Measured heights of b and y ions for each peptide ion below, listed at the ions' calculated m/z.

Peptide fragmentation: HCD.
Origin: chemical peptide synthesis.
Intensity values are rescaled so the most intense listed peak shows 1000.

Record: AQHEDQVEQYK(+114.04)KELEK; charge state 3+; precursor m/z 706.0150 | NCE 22
147.113;92 "y1"
200.103;171 "b2"
276.155;26 "y2"
337.162;118 "b3"
389.239;53 "y3"
444.761;26 "y6 2+"
466.204;66 "b4"
526.293;39 "y7 2+"
533.233;26 "b9 2+"
581.231;39 "b5"
590.322;53 "y8 2+"
654.843;53 "y9 2+"
709.290;26 "b6"
768.407;66 "y11 2+"
808.358;39 "b7"
825.920;171 "y12 2+"
864.403;53 "b13 2+"
888.515;26 "y6"
890.442;329 "y13 2+"
920.945;26 "b14 2+"
937.401;53 "b8"
958.971;1000 "y14 2+"
985.466;171 "b15 2+"
1051.578;39 "y7"
1065.460;39 "b9"

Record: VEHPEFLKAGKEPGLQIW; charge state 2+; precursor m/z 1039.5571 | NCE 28
205.097;37 "y1"
366.177;778 "b3"
592.273;74 "b5"
713.398;444 "y6"
739.341;74 "b6"
816.941;111 "b15 2+"
842.441;37 "y7"
852.425;148 "b7"
856.972;222 "y15 2+"
880.970;556 "b16 2+"
925.502;333 "y16 2+"
937.512;1000 "b17 2+"
980.520;111 "b8"
1027.557;111 "y9"
1051.557;74 "b9"
1098.594;111 "y10"
1226.689;111 "y11"
1236.674;74 "b11"
1339.773;37 "y12"
1365.716;185 "b12"
1632.874;37 "b15"
1712.937;185 "y15"

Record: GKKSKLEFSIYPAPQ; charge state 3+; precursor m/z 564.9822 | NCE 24
147.076;110 "y1"
186.124;20 "b2"
244.129;1000 "y2"
412.219;20 "y4"
559.832;30 "b10 2+"
641.364;200 "b11 2+"
689.890;80 "b12 2+"
725.409;920 "b13 2+"
773.935;30 "b14 2+"
1118.657;20 "b10"
1281.720;20 "b11"

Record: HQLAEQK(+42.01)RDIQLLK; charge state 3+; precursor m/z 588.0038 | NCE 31
147.113;250 "y1"
260.197;150 "y2"
266.125;260 "b2"
373.281;60 "y3"
379.209;60 "b3"
450.246;30 "b4"
501.340;20 "y4"
574.794;170 "b9 2+"
579.289;30 "b5"
592.362;50 "y9 2+"
614.424;60 "y5"
631.336;300 "b10 2+"
656.883;50 "y10 2+"
692.401;200 "y11 2+"
695.365;1000 "b11 2+"
748.943;650 "y12 2+"
751.907;560 "b12 2+"
808.449;120 "b13 2+"
812.973;500 "y13 2+"
1261.665;10 "b10"
1383.795;20 "y11"

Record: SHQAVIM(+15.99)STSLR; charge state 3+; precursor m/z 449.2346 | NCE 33
175.119;250 "y1"
225.098;450 "b2"
262.135;30 "b5 2+"
288.203;70 "y2"
318.677;30 "b6 2+"
353.157;320 "b3"
355.679;30 "y6 2+"
375.235;300 "y3"
392.195;10 "b7 2+"
412.221;30 "y7 2+"
424.194;800 "b4"
476.283;260 "y4"
523.262;1000 "b5"
563.315;960 "y5"
636.346;370 "b6"
710.350;290 "y6"
783.382;20 "b7"
823.434;30 "y7"